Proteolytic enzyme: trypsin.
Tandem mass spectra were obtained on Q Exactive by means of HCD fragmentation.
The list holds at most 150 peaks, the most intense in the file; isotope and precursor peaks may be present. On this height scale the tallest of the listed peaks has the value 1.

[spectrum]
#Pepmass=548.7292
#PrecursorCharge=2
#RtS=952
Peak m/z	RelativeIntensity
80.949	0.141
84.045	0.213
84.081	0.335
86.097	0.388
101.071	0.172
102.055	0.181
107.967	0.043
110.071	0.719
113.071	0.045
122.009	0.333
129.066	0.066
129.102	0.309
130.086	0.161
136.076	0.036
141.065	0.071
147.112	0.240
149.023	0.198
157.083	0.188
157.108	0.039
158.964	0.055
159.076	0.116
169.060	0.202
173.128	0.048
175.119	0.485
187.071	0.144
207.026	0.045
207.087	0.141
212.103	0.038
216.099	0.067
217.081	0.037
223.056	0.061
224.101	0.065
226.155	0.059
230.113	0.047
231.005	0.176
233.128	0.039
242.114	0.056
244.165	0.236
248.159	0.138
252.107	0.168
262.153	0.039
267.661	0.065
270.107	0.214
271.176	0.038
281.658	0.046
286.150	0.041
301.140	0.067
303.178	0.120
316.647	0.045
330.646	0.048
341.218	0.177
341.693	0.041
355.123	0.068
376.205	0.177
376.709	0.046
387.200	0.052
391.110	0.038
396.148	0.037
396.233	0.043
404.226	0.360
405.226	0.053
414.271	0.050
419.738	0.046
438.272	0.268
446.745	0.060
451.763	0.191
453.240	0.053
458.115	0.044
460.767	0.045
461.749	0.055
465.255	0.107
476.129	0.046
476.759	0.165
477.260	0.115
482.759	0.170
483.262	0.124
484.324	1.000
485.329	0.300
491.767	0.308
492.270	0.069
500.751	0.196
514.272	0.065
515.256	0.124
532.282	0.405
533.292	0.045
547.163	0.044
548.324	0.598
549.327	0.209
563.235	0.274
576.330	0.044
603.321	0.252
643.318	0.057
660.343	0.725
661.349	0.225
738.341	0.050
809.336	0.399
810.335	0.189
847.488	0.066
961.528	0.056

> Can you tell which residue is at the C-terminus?
Arginine, written R.

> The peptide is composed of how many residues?
Number of residues: 10.

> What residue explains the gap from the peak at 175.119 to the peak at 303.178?
Gap 128.059: glutamine (Q), residue mass 128.059.

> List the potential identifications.
EGTC(mmts)GAQTQR 0.99

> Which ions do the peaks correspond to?
660.343: y6+ | 175.119: y1+ | 532.282: y4+ | 809.336: y7+ | 404.226: y3+ | 603.321: y5+ | 661.349: y6+ 13C | 270.107: b3-H2O+ | 84.045: E-H2O immonium | 169.060: b2-H2O+ | 810.335: y7+ 13C | 102.055: a1+ | 101.071: Q immonium | 187.071: b2+ | 515.256: y4-NH3+ | 303.178: y2+ | 159.076: a2+ | 514.272: y4-H2O+ | 643.318: y6-NH3+ | 405.226: y3+ 13C | 387.200: y3-NH3+ | 476.129: b5-H2O+ | 286.150: y2-NH3+ | 157.108: y1-H2O+

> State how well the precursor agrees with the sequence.
Expected m/z 548.7291; deviation +0.1 ppm.

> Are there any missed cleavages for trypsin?
The peptide contains none.

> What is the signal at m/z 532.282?
That's y4+ at m/z 532.282, in other words the last 4 residues (QTQR), charge 1+.